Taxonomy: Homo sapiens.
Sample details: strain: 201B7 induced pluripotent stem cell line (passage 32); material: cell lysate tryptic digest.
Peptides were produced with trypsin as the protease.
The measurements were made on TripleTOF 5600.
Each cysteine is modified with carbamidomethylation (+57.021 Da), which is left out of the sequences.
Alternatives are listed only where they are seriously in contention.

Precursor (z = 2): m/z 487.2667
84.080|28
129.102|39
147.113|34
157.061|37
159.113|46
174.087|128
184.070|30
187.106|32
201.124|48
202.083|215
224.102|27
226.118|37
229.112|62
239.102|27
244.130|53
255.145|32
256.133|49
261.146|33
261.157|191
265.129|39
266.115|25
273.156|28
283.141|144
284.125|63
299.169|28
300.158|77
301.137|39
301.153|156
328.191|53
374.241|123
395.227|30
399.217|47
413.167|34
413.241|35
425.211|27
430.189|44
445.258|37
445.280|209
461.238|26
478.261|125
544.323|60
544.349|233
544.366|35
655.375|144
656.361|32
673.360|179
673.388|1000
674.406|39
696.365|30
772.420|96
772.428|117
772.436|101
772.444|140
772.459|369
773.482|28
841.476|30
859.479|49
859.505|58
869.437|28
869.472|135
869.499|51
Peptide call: NSVEVALNK, 99%
Modifications: none; Monoisotopic mass: 972.5240 Da; Error: -5.3 ppm; Explained intensity: 69%; Cleavages seen: 8 of 8; Protein's organism: Homo sapiens
Annotated peaks:
m/z 84.08: Imm-K-NH3
m/z 129.10: y_1-H2O+
m/z 147.11: y_1+
m/z 159.11: internal-SV-CO
m/z 174.09: a_2+
m/z 184.07: b_2-H2O+
m/z 187.11: internal-SV
m/z 202.08: b_2+
m/z 244.13: y_2-NH3+
m/z 261.16: y_2+
m/z 273.16: a_3+
m/z 283.14: b_3-H2O+
m/z 284.13: b_3-NH3+
m/z 300.16: internal-EVA
m/z 301.15: b_3+
m/z 328.19: y_6-H2O++
m/z 374.24: y_3+
m/z 413.17: b_4-NH3+
m/z 413.24: internal-EVAL
m/z 430.19: b_4+
m/z 445.28: y_4+
m/z 478.26: p-H2O++
m/z 544.35: y_5+
m/z 655.38: y_6-H2O+
m/z 656.36: y_6-NH3+
m/z 673.39: y_6+
m/z 696.37: b_7-NH3+
m/z 772.46: y_7+
m/z 841.48: y_8-H2O+
m/z 859.48: y_8+